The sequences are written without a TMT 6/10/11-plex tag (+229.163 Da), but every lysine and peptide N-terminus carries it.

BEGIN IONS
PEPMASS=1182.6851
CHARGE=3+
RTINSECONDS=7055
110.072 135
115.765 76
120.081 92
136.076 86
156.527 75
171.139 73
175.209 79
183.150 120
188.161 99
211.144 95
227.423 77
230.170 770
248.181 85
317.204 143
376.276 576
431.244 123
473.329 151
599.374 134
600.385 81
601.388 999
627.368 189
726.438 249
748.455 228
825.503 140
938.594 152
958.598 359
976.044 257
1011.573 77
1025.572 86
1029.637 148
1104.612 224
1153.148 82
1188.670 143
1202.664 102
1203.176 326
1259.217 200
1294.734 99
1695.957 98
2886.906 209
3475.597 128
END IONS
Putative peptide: SGGPVVVLVQLEREEEVTGPVIAPLFPQK
Assignment confidence: secure, 99%
Mods: only the fixed ones | Elemental formula: C157[13C]8H271N37[15N]2O46 | Monoisotopic mass: 3545.0275 Da | Precursor error: +1.7 ppm | Protein: U5 small nuclear ribonucleoprotein 200 kDa helicase (SNRNP200, O75643)
Matched peaks: 376.28: y1 | 601.39: y3 | 748.46: y4 | 958.60: y6 | 1029.64: y7 | 317.20: b1 | 431.24: b3 | 627.37: b5 | 726.44: b6 | 825.50: b7 | 938.59: b8 | 976.04: b16 2+ | 1025.57: b17 2+ | 1104.61: b19 2+ | 1153.15: b20 2+ | 1202.66: b21 2+ | 1259.22: b22 2+ | 1294.73: b23 2+ | 599.37: a5 | 183.15: int(PL-CO) | 211.14: int(PL) | 120.08: imm(F) | 230.17: intact tag

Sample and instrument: In terms of species, the sample is from Homo sapiens. Sample conditions: strain: HUDEP2; material: cells; mixed conditions: wild type and HBB knockout. Digestion protease: trypsin. Which instrument and fragmentation? LTQ Orbitrap and HCD.